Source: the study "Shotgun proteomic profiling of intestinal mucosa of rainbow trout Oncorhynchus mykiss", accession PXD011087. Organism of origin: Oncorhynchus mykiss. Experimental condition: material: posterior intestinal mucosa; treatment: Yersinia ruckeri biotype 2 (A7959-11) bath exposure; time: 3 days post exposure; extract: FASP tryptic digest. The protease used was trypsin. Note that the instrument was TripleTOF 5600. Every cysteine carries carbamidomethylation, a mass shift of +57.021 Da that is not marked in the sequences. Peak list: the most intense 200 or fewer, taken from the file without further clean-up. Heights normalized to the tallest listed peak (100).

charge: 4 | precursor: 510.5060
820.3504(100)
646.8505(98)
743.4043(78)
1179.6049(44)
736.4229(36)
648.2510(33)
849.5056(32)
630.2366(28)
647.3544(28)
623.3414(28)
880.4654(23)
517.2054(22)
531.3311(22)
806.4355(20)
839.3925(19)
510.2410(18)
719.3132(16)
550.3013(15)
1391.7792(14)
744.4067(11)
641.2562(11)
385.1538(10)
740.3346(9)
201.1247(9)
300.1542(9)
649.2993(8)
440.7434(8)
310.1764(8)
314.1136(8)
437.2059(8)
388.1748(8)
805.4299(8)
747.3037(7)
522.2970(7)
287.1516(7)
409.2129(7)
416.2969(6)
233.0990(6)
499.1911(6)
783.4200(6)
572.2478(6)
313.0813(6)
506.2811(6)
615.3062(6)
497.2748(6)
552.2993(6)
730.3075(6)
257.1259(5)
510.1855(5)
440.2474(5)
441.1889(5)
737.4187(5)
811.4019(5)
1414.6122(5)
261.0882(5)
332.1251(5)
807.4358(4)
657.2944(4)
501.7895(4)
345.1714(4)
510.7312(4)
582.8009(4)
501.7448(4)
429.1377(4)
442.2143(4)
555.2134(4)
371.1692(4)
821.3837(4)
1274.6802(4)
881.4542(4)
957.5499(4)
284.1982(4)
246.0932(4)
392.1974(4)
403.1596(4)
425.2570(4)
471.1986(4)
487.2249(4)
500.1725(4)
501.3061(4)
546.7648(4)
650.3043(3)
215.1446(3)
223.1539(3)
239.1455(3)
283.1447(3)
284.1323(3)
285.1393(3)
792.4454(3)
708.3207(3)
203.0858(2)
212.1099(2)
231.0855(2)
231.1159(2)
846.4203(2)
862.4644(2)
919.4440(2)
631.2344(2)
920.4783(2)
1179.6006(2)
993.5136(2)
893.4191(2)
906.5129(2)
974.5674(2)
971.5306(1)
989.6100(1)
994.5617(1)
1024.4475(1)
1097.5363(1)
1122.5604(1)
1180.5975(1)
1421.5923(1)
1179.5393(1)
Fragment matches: 203.0858: int MA | 231.1159: int MV | 233.0990: a(2) | 257.1259: int AAN | 261.0882: b(2) | 300.1542: int IGE | 314.1136: b(3)-H2O | 332.1251: b(3) | 385.1538: b(4)-H2O | 403.1596: b(4) | 416.2969: y(3) | 440.7434: y(7)²⁺ | 497.2748: y(8)²⁺ | 499.1911: b(5)-H2O | 500.1725: b(5)-NH3 | 517.2054: b(5) | 531.3311: y(4) | 630.2366: b(6)-H2O | 631.2344: b(6)-H2O iso1 | 646.8505: y(11)²⁺ | 647.3544: y(11)²⁺ iso1 | 648.2510: b(6) | 743.4043: y(6) | 744.4067: y(6) iso1 | 747.3037: b(7) | 862.4644: y(7)-H2O | 880.4654: y(7) | 881.4542: y(16)-NH3²⁺ | 1179.6049: y(10) | 1274.6802: y(11)-H2O | 1391.7792: y(12)
Peptide call: EMAANMVIGELHPDDRLK
How sure: 99%
Lower-ranked matches: n/a
Theoretical neutral mass: 2037.9976 Da
Precursor mass error: -1.3 ppm
Share of listed intensity explained: 47%
Precursor neutral mass: 2037.995 Da